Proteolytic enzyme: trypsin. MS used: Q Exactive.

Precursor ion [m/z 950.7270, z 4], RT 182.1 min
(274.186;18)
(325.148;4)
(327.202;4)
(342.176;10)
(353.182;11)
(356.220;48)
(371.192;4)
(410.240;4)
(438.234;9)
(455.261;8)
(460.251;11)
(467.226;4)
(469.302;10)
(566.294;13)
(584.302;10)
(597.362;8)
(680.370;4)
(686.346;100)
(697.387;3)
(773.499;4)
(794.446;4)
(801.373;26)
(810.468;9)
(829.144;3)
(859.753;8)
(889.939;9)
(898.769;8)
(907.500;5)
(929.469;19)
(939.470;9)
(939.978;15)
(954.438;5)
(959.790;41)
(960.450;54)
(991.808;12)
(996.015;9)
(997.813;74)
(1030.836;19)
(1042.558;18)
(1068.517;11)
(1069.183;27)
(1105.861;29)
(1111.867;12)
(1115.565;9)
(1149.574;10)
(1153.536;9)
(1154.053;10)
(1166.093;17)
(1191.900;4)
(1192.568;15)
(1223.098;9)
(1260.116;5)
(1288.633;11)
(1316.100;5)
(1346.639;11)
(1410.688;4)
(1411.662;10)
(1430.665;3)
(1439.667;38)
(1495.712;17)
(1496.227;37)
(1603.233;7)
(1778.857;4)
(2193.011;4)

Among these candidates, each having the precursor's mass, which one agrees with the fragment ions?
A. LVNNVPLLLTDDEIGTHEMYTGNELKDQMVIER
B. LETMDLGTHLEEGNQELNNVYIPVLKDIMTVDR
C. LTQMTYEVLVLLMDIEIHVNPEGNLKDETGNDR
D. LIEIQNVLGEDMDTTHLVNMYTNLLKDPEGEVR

D = LIEIQNVLGEDMDTTHLVNMYTNLLKDPEGEVR. The number of matched b and y ions is 1 for A, 0 for B, 0 for C and 21 for D.

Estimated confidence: 99%
Fragment annotation:
* 274.19 = y2
* 460.25 = y4
* 686.35 = y6
* 801.37 = y7
* 929.47 = y8
* 1042.56 = y9
* 1778.86 = y15
* 889.94 = y15 2+
* 939.47 = y16 2+
* 996.02 = y17 2+
* 1223.10 = y21 2+
* 1288.63 = y22 2+
* 1410.69 = y24 2+
* 959.79 = y25 3+
* 1495.71 = y26 2+
* 1191.90 = y31 3+
* 356.22 = b3
* 469.30 = b4
* 597.36 = b5
* 810.47 = b7
* 1068.52 = b19 2+
* 1430.67 = y25-NH3 2+
* 327.20 = int(NVL)
* 342.18 = int(QNV)
* 353.18 = int(EIQ-H2O)
* 371.19 = int(EIQ)
* 455.26 = int(IQNV)
* 939.98 = y16 2+ 13C